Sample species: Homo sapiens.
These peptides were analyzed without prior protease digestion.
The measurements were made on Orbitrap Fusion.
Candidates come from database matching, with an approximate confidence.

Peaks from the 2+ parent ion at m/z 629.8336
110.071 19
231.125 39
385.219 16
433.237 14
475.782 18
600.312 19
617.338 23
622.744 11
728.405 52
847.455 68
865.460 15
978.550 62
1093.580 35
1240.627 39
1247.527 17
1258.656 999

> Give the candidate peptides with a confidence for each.
RLDSQKHIDF - very strong

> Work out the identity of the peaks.
1258.656 [precursor], 847.455 [b7-H2O], 978.550 [b8], 728.405 [b6], 1093.580 [b9], 110.071 [immonium H], 600.312 [b5], 385.219 [b3], 865.460 [b7], 433.237 [b7++]

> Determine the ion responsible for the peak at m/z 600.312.
m/z 600.312 is identified as b5, representing the first 5 residues (RLDSQ), charge 1+.